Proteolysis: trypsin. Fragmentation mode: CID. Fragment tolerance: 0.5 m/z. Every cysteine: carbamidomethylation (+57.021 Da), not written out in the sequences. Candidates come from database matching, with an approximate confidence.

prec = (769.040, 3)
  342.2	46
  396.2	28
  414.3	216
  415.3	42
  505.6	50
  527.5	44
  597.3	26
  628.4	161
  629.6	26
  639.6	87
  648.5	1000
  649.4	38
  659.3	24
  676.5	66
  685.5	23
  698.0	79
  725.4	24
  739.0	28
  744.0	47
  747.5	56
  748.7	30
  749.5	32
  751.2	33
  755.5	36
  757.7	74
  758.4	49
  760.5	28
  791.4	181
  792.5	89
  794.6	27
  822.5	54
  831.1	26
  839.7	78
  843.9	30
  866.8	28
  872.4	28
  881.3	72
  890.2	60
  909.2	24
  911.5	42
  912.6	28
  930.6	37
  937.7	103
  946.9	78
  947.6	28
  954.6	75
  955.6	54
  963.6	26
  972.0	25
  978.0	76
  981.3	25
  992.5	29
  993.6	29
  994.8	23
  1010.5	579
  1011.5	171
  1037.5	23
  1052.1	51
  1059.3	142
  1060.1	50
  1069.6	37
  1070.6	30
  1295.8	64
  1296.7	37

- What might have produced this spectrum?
  1. TSYNMKGEVPEDYYTIPLGK (0.99)

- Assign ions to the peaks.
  {"y4": 414.3, "y4 M+1": 415.3, "y5": 527.5, "b5": 597.3, "y6": 628.4, "y6 M+1": 629.6, "y11-H2O++": 639.6, "y11++": 648.5, "b12++": 676.5, "y12++": 698.0, "b6": 725.4, "y7": 791.4, "y7 M+1": 792.5, "b16-H2O++": 937.7, "y8": 954.6, "y8 M+1": 955.6, "b9-H2O": 992.5, "b9": 1010.5, "b9 M+1": 1011.5, "y18++": 1059.3, "y9": 1069.6, "y9 M+1": 1070.6, "y11": 1295.8, "y11 M+1": 1296.7}

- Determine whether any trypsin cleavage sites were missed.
  The enzyme failed to cut after K6, giving a count of 1.